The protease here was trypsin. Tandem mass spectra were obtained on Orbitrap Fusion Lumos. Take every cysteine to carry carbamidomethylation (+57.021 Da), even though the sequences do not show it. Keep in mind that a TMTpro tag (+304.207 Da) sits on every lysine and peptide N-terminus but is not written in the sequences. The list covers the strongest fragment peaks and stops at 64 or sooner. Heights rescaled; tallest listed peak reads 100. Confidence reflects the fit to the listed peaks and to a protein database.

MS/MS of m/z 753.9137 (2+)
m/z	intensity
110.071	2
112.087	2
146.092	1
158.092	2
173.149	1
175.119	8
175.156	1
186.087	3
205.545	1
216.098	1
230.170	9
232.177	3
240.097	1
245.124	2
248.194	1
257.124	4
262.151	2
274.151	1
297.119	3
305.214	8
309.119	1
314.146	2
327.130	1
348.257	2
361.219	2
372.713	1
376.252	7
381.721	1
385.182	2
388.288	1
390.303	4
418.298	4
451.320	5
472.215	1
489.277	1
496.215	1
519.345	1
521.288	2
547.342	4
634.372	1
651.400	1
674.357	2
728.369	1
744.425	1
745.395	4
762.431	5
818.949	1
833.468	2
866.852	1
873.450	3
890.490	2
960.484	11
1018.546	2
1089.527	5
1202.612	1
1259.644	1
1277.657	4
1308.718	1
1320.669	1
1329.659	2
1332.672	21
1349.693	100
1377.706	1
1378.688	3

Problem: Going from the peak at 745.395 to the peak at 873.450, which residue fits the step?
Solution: A gap of 128.055 fits glutamine (Q), residue mass 128.059.

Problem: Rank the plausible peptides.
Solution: LESQAGQQVSR
Assignment confidence: confident

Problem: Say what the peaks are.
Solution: {"175.119": "y1", "262.151": "y2", "361.219": "y3", "489.277": "y4", "674.357": "y6", "745.395": "y7", "873.450": "y8", "960.484": "y9", "1089.527": "y10", "418.298": "b1", "547.342": "b2", "634.372": "b3", "762.431": "b4", "833.468": "b5", "890.490": "b6", "1018.546": "b7", "158.092": "y1-NH3", "245.124": "y2-NH3", "728.369": "y7-NH3", "744.425": "b4-H2O", "390.303": "a1", "519.345": "a2", "257.124": "int QAG", "314.146": "int GQQ", "385.182": "int QAGQ", "112.087": "imm R-NH3", "305.214": "cleaved tag"}

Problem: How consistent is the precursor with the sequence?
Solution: With a calculated m/z of 753.9134, the error comes to +0.4 ppm.

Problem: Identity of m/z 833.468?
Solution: The peak at m/z 833.468 is b5: the first 5 residues (LESQA), charge 1+.

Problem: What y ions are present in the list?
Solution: y1, y2, y3, y4, y6, y7, y8, y9 and y10.